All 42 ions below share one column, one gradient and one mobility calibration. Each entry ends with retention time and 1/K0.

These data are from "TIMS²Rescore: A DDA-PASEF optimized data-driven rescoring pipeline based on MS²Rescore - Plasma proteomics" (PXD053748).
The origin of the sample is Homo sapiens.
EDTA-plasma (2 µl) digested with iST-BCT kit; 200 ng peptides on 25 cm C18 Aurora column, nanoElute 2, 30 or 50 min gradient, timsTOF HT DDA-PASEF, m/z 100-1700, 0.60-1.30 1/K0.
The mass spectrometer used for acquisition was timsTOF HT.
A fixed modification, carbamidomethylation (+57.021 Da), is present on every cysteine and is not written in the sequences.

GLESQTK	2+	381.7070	7.6	0.717
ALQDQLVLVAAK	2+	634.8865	27.0	0.965
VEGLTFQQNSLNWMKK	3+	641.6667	27.2	0.884
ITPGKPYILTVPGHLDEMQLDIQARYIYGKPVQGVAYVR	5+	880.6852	31.0	1.096
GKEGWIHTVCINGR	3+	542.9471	19.5	0.821
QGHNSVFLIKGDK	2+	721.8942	16.4	0.993
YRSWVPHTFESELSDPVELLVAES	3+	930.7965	32.6	0.997
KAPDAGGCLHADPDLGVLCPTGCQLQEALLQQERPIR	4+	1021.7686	29.9	1.088
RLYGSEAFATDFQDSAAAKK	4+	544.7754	21.6	0.830
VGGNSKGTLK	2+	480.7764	6.8	0.803
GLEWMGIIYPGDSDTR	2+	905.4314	32.2	1.097
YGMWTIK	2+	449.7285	24.6	0.757
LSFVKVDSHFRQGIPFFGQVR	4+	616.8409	29.9	0.899
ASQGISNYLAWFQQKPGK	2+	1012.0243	30.7	1.235
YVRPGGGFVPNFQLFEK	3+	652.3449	31.0	0.812
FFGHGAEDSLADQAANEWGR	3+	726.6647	25.8	0.865
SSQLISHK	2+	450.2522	10.5	0.773
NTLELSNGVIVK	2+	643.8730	24.4	0.946
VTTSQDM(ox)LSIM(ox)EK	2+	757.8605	17.3	0.975
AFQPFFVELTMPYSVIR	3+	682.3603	33.7	0.959
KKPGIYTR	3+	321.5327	8.1	0.677
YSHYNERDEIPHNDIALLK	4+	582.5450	21.0	0.902
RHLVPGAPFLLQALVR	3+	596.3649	31.4	0.829
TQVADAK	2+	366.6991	6.3	0.711
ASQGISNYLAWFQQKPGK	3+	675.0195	30.7	0.886
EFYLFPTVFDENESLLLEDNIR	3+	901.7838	33.7	1.058
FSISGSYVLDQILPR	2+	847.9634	32.5	1.085
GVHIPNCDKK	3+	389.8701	10.4	0.684
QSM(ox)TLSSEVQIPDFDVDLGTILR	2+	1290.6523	33.1	1.269
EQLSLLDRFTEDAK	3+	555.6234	28.1	0.835
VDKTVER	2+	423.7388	7.0	0.765
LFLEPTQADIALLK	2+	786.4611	32.0	1.066
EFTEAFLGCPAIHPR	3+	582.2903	26.8	0.869
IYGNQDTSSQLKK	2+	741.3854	11.5	1.005
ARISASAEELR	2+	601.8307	14.3	0.914
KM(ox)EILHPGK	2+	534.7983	9.8	0.849
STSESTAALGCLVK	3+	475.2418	23.2	0.785
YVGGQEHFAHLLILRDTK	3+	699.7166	23.9	0.945
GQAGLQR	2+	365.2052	8.1	0.721
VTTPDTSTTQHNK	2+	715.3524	8.9	0.978
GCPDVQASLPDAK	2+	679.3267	18.9	0.930
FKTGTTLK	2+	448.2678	11.4	0.793